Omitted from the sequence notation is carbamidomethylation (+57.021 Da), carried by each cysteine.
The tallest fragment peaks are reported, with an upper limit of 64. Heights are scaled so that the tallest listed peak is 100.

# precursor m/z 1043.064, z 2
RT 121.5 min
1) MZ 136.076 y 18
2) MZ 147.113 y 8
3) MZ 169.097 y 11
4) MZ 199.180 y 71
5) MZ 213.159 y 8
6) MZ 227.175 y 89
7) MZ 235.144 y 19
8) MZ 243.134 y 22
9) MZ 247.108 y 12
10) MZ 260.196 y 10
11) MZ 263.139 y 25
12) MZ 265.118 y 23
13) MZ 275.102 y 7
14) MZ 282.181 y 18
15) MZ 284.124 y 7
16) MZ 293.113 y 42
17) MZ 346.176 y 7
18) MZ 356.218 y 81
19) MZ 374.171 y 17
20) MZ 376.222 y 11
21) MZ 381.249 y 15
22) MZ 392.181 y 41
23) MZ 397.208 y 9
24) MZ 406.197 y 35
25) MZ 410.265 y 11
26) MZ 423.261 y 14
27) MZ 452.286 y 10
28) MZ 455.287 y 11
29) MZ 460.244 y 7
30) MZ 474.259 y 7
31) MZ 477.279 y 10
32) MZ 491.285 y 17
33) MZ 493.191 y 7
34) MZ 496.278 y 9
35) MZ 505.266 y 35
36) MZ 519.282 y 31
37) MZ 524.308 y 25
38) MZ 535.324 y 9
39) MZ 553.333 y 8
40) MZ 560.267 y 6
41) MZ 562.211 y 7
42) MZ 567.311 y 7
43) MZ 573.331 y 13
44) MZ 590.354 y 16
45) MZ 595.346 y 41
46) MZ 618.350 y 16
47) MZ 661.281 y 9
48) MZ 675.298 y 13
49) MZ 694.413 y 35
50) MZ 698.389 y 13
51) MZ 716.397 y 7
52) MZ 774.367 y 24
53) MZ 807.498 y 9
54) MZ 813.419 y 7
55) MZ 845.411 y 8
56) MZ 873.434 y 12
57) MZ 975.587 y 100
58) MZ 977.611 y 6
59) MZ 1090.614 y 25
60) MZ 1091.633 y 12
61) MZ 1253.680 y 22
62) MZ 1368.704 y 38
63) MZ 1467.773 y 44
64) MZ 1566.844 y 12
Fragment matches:
mz,ion
136.076,immonium Y
147.113,y1
169.097,int. PA
199.180,a2
213.159,int. IV
227.175,b2
235.144,int. YV-CO
243.134,int. LE
247.108,int. TY-H2O
260.196,y2
263.139,int. YV
265.118,int. TY
275.102,int. EY-H2O
282.181,int. PAI
284.124,int. DPA
293.113,int. EY
356.218,b3
374.171,int. EYV-H2O
381.249,int. PAIV
392.181,int. EYV
397.208,int. DPAI
406.197,int. LEY
423.261,y3
452.286,int. PAIVA
491.285,a4
493.191,int. VDYD
505.266,int. LEYV
519.282,b4
524.308,y4
553.333,int. PAIVAT
590.354,a5
595.346,y5
618.350,b5
694.413,y6
807.498,y7
975.587,y9
1090.614,y10
1253.680,y11
1368.704,y12
1467.773,y13
1566.844,y14
Candidates, best first:
1) LLEYVVDYDPAIVATYIK: 0.99
Mods: none
Formula: C100H153N19O29
Calculated mass: 2084.1082 Da
Share of listed intensity explained: 83%
Backbone bonds with an ion: 15 of 17
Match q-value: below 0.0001
Observed mass: 2084.113 Da

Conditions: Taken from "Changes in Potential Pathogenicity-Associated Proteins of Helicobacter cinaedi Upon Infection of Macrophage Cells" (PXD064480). Sample from Helicobacter cinaedi CCUG 18818 = ATCC BAA-847. The sample: strain: ATCC BAA-847. Digestion was done with trypsin. The experiment used Q Exactive HF as its mass spectrometer.